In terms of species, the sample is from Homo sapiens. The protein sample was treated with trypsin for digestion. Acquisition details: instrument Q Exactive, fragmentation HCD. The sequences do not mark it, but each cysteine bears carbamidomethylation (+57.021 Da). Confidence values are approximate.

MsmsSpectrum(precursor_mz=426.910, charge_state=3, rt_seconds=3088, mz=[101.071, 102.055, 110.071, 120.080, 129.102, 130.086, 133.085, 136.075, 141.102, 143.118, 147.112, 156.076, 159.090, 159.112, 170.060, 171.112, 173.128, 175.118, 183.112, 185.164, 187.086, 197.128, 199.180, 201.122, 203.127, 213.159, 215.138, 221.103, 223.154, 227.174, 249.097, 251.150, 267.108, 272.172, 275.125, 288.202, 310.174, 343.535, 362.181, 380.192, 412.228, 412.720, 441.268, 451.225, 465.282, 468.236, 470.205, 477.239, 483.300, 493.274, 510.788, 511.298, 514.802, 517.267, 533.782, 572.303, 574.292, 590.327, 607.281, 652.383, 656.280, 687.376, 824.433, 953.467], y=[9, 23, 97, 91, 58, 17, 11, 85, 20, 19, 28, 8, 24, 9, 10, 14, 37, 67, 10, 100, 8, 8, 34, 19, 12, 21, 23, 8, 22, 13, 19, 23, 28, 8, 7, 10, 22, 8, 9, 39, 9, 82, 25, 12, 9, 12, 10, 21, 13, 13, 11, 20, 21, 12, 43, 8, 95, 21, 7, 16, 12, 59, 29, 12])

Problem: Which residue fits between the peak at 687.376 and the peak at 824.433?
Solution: The residue mass of histidine (H) is 137.059, which matches the gap of 137.057.

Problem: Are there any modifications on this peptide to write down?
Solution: Modifications to report: none.

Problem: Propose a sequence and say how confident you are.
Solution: VLIEHIGNLDR
How sure: very high
Could also be: n/a

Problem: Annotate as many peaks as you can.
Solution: 102.055 is Imm-E, 110.071 is Imm-H, 143.118 is int IG-CO, 171.112 is int IG, 175.118 is y1, 185.164 is a2, 199.180 is int LI-CO, 213.159 is b2, 223.154 is int HI-CO, 227.174 is int LI, 249.097 is int EH-H2O, 251.150 is int HI, 267.108 is int EH, 362.181 is int IEH-H2O, 380.192 is int IEH, 412.720 is y7 2+, 468.236 is y8-H2O 2+, 477.239 is y8 2+, 493.274 is int LIEH, 517.267 is y4, 533.782 is y9 2+, 574.292 is y5, 590.327 is y10 2+, 687.376 is y6, 824.433 is y7, 953.467 is y8

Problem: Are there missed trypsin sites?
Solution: The peptide contains none.

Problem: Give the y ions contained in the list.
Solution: y1, y4, y5, y6, y7, y8, y9 and y10.

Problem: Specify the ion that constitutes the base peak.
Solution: The identity of the m/z 185.164 peak is a2: the first 2 residues (VL), charge 1+, minus CO.